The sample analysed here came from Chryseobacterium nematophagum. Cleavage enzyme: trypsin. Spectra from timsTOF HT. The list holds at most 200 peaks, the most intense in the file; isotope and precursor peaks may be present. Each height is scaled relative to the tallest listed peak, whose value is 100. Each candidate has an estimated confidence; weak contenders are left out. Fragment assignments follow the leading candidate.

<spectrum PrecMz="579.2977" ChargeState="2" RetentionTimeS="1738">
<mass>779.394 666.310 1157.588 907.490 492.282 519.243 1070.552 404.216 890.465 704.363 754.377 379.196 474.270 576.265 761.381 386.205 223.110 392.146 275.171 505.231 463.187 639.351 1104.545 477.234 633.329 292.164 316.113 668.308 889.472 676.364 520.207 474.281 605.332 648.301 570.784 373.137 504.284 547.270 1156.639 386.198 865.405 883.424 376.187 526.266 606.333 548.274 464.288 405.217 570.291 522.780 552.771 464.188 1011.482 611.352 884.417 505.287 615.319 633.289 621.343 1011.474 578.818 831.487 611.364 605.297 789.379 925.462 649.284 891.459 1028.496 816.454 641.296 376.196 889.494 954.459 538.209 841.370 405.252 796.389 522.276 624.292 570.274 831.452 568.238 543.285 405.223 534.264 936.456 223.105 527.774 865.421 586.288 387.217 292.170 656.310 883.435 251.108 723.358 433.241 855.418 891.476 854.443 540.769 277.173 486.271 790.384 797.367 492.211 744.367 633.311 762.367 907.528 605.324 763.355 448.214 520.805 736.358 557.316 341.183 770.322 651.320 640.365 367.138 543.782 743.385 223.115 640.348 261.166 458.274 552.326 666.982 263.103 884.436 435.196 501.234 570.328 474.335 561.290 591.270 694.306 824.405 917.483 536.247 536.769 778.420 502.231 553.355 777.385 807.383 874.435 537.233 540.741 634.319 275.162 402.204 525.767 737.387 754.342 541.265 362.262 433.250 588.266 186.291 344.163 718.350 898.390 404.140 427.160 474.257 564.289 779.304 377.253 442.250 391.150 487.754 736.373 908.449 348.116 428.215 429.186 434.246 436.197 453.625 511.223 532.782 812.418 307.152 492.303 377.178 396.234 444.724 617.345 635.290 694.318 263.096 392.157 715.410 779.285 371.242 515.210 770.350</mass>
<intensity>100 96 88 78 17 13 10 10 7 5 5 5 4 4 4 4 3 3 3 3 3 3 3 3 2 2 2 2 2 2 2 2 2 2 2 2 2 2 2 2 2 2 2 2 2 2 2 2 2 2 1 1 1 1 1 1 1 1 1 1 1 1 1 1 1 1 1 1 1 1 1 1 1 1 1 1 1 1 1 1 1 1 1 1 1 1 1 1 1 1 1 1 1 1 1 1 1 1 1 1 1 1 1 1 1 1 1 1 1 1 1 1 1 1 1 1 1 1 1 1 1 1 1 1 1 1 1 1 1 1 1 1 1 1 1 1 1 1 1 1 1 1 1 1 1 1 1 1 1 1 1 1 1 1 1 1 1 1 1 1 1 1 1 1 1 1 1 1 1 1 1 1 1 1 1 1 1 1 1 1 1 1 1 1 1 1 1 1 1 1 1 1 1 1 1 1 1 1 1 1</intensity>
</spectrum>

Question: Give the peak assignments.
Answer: 275.171 y3, 404.216 y4, 519.243 y5, 666.310 y6, 779.394 y7, 907.490 y8, 1070.552 y9, 379.196 b3, 492.282 b4, 639.351 b5, 754.377 b6, 883.424 b7, 954.459 b8, 1011.482 b9, 386.205 y4-18, 501.234 y5-18, 648.301 y6-18, 649.284 y6-17, 761.381 y7-18, 762.367 y7-17, 889.472 y8-18, 890.465 y8-17, 474.270 b4-18, 621.343 b5-18, 736.373 b6-18, 865.405 b7-18, 936.456 b8-18, 223.110 a2, 464.288 a4, 611.352 a5, 570.291 parent-18(2+), 570.784 parent-17(2+), 1157.588 parent, 263.103 int(FD), 292.164 int(YK), 316.113 int(DEA), 373.137 int(DEAG), 376.187 int(IFD), 392.146 int(FDE), 405.252 int(YKI), 504.284 int(KIFD), 505.231 int(IFDE), 405.217 y4 isotope, 405.223 y4 isotope, 505.287 int(KIFD) isotope, 884.436 b7 isotope, 891.476 y8-17 isotope

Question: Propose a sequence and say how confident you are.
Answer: SYKIFDEAGK
ID confidence: secure
Other possibilities: none in contention

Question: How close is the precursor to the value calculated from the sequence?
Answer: m/z calculated: 579.2955. Resulting error: +3.8 ppm.

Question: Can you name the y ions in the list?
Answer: y3, y4, y5, y6, y7, y8 and y9.

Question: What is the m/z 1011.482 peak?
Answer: Identity of m/z 1011.482: b9 - the first 9 residues (SYKIFDEAG), charge 1+.